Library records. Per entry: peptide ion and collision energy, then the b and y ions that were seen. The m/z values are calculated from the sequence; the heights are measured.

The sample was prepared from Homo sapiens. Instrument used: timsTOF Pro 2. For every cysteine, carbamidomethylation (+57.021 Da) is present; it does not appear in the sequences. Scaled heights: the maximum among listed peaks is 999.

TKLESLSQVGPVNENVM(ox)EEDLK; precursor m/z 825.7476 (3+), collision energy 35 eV
(260.197,650) = y(2)
(343.234,773) = b(3)
(375.224,999) = y(3)
(444.245,542) = b(8)^2
(472.277,588) = b(4)
(493.779,563) = b(9)^2
(497.232,506) = y(8)^2
(504.266,395) = y(4)
(522.290,518) = b(10)^2
(559.309,682) = b(5)
(561.753,407) = y(9)^2
(618.774,498) = y(10)^2
(620.351,691) = b(12)^2
(633.309,407) = y(5)
(672.393,312) = b(6)
(677.372,794) = b(13)^2
(716.835,843) = y(12)^2
(741.894,789) = b(14)^2
(745.346,654) = y(13)^2
(759.425,781) = b(7)
(780.344,481) = y(6)
(794.880,345) = y(14)^2
(798.915,280) = b(15)^2
(848.449,654) = b(16)^2
(858.909,715) = y(15)^2
(879.413,542) = y(7)
(887.483,469) = b(8)
(902.425,588) = y(16)^2
(921.967,456) = b(17)^2
(958.967,510) = y(17)^2
(986.488,518) = b(18)^2
(986.552,835) = b(9)
(993.456,411) = y(8)
(1002.483,798) = y(18)^2
(1043.573,571) = b(10)
(1108.523,465) = b(20)^2
(1122.498,329) = y(9)
(1123.547,592) = y(20)^2
(1236.541,411) = y(10)
(1239.694,275) = b(12)
(1335.610,341) = y(11)
(1432.662,596) = y(12)
(1482.780,288) = b(14)
(1489.684,723) = y(13)

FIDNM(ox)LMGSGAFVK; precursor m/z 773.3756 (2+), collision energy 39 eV
(261.160,999) = b(2)
(521.308,290) = y(5)
(665.362,391) = y(7)
(750.349,619) = b(6)
(796.402,759) = y(8)
(909.486,430) = y(9)
(1025.443,447) = b(9)
(1056.522,458) = y(10)
(1285.592,848) = y(12)

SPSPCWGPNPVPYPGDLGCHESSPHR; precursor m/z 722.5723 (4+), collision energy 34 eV
(409.231,423) = y(3)
(583.295,274) = y(5)
(590.270,568) = y(10)^2
(712.337,559) = y(6)
(715.287,514) = b(6)
(724.820,742) = y(13)^2
(772.308,576) = b(7)
(806.352,783) = y(14)^2
(849.396,489) = y(7)
(854.878,999) = y(15)^2
(983.404,846) = b(9)
(1179.525,469) = b(11)
(1179.532,290) = y(10)
(1351.581,282) = y(12)

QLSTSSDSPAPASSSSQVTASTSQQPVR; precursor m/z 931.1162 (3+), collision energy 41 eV
(371.240,628) = y(3)
(537.781,342) = y(10)^2
(604.294,519) = b(6)
(627.357,571) = y(5)
(714.389,777) = y(6)
(719.321,657) = b(7)
(738.376,856) = y(14)^2
(806.353,662) = b(8)
(815.437,714) = y(7)
(902.469,999) = y(8)
(909.453,902) = y(18)^2
(974.443,542) = b(10)
(993.498,519) = y(20)^2
(1074.554,445) = y(10)
(1142.532,554) = b(12)
(1173.622,314) = y(11)
(1316.596,662) = b(14)

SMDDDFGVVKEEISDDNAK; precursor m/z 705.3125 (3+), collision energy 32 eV
(332.193,366) = y(3)
(334.107,372) = b(3)
(447.220,217) = y(4)
(449.134,271) = b(4)
(510.728,352) = y(9)^2
(562.247,143) = y(5)
(564.161,449) = b(5)
(574.775,472) = y(10)^2
(624.309,238) = y(11)^2
(649.279,794) = y(6)
(673.844,418) = y(12)^2
(676.787,134) = b(12)^2
(702.354,320) = y(13)^2
(711.229,449) = b(6)
(733.329,256) = b(13)^2
(762.363,488) = y(7)
(768.250,223) = b(7)
(775.888,232) = y(14)^2
(833.402,569) = y(15)^2
(867.319,135) = b(8)
(890.915,846) = y(16)^2
(891.405,550) = y(8)
(948.429,999) = y(17)^2
(948.894,356) = b(17)^2
(966.387,159) = b(9)
(984.412,74) = b(18)^2
(1013.949,314) = y(18)^2
(1020.448,116) = y(9)
(1148.543,232) = y(10)
(1247.611,120) = y(11)

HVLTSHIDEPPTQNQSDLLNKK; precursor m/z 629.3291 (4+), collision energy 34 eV
(338.182,430) = b(6)^2
(389.251,356) = y(3)
(394.724,511) = b(7)^2
(451.266,403) = b(4)
(452.238,456) = b(8)^2
(502.335,366) = y(4)
(516.759,638) = b(9)^2
(538.298,274) = b(5)
(565.285,999) = b(10)^2
(594.323,237) = y(10)^2
(615.419,127) = y(5)
(664.336,248) = b(12)^2
(675.357,343) = b(6)
(728.365,377) = b(13)^2
(730.446,235) = y(6)
(741.899,306) = y(13)^2
(785.386,324) = b(14)^2
(788.441,398) = b(7)
(806.420,150) = y(14)^2
(817.478,271) = y(7)
(903.468,256) = b(8)
(945.536,82) = y(8)
(1032.511,182) = b(9)
(1032.521,337) = y(18)^2
(1059.579,482) = y(9)
(1063.529,256) = b(19)^2
(1129.564,182) = b(10)
(1288.686,179) = y(11)

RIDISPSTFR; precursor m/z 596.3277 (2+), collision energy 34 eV
(385.219,999) = b(3)
(498.303,779) = b(4)
(585.336,747) = b(5)
(607.320,621) = y(5)
(694.352,834) = y(6)
(769.420,456) = b(7)
(807.436,826) = y(7)
(870.468,708) = b(8)
(922.463,959) = y(8)
(1017.536,385) = b(9)
(1035.547,708) = y(9)

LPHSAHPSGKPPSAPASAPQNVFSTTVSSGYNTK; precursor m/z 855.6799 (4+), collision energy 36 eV
(248.160,723) = y(2)
(362.203,399) = y(3)
(506.272,629) = b(5)
(525.267,493) = y(4)
(582.288,489) = y(5)
(643.331,637) = b(6)
(646.312,723) = y(12)^2
(647.339,637) = b(13)^2
(669.320,498) = y(6)
(740.384,226) = b(7)
(752.868,617) = y(14)^2
(756.352,465) = y(7)
(766.902,625) = b(16)^2
(810.418,226) = b(17)^2
(845.937,999) = b(18)^2
(855.421,711) = y(8)
(865.423,736) = y(16)^2
(956.468,477) = y(9)
(958.492,773) = b(20)^2
(1012.532,148) = b(10)
(1015.514,530) = b(21)^2
(1057.516,238) = y(10)
(1065.048,830) = b(22)^2
(1138.582,539) = b(23)^2
(1144.548,378) = y(11)
(1232.622,440) = b(25)^2
(1291.616,123) = y(12)
(1390.685,444) = y(13)

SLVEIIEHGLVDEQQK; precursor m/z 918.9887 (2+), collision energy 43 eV
(275.171,502) = y(2)
(300.192,491) = b(3)
(429.234,544) = b(4)
(532.273,735) = y(4)
(542.318,999) = b(5)
(647.299,745) = y(5)
(655.403,476) = b(6)
(746.368,687) = y(6)
(784.445,502) = b(7)
(859.452,740) = y(7)
(916.473,740) = y(8)
(921.504,835) = b(8)
(978.525,439) = b(9)
(1053.532,460) = y(9)
(1091.609,693) = b(10)
(1182.575,69) = y(10)
(1190.678,365) = b(11)
(1295.659,608) = y(11)
(1562.806,148) = b(14)

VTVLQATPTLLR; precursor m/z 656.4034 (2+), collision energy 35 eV
(413.276,604) = b(4)
(599.388,790) = y(5)
(700.435,959) = y(6)
(771.472,846) = y(7)
(899.531,717) = y(8)
(1012.615,999) = y(9)

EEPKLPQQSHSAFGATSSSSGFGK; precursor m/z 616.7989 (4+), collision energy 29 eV
(351.203,296) = y(3)
(408.224,377) = y(4)
(411.721,632) = b(7)^2
(429.204,642) = y(9)^2
(495.256,739) = y(5)
(582.288,808) = y(6)
(597.324,298) = b(5)
(631.312,285) = b(11)^2
(666.831,319) = b(12)^2
(669.320,461) = y(7)
(740.365,471) = b(13)^2
(756.352,504) = y(8)
(768.876,232) = b(14)^2
(804.394,321) = b(15)^2
(854.918,999) = b(16)^2
(857.400,296) = y(9)
(898.434,341) = b(17)^2
(950.494,189) = b(8)
(985.466,145) = b(19)^2

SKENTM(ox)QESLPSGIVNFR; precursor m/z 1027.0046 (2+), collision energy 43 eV
(345.177,804) = b(3)
(436.230,717) = y(3)
(459.220,692) = b(4)
(535.299,999) = y(4)
(560.267,440) = b(5)
(707.303,538) = b(6)
(792.436,589) = y(7)
(835.361,487) = b(7)
(889.489,610) = y(8)
(1051.436,312) = b(9)
(1164.520,328) = b(10)